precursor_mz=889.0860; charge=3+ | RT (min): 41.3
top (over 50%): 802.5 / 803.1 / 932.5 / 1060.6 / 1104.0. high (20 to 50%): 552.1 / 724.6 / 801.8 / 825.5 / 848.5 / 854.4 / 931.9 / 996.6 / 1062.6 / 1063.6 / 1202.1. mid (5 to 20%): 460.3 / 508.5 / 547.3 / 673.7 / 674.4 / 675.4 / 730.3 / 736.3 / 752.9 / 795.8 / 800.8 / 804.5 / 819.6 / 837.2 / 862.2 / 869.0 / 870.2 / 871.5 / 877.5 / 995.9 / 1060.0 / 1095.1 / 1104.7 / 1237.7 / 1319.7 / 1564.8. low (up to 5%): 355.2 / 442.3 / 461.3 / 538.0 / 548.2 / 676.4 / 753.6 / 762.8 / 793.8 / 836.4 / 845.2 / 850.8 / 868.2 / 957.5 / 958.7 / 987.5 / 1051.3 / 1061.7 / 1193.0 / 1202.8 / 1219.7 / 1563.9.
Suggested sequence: [TMT6plex]-QGADREESPM[Oxidation]TGVC[Carbamidomethyl]VQQSPVASS (confidence 90%)
Precursor mass error: +1.5 ppm
Intensity explained: 33%
Bonds covered: 10 of 22
Protein: Dual specificity tyrosine-phosphorylation-regulated kinase 1A (DYRK1A, Q13627)
Protein's organism: Homo sapiens
Precursor neutral mass: 2664.236 Da
Matched peaks: 1104.0 is b18 2+; 802.5 is b13 2+; 552.1 is b8 2+; 1062.6 is y10; 724.6 is b11 2+; 931.9 is b15 2+; 1060.0 is b17 2+; 460.3 is y5; 508.5 is b7 2+; 547.3 is y6; 995.9 is b16 2+; 673.7 is b10 2+; 752.9 is b12 2+; 1319.7 is y13; 461.3 is y5 iso1; 548.2 is y6 iso1; 442.3 is y5-H2O; 1563.9 is y15

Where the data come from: The sample was obtained from Homo sapiens. Conditions of this sample: run type: fraction series; strain: Jurkat; material: cells; health: T-cell acute lymphoblastic leukemia cell line; time: 4 hours; tmt channels: vehicle (DMSO) x3, ALV1 1 µM, ALV2 1 µM; fraction: 20. Enzymatic digestion was performed using trypsin. These are CID spectra acquired on Orbitrap Fusion Lumos. Low-resolution MS/MS; allow 0.5 m/z on fragment masses.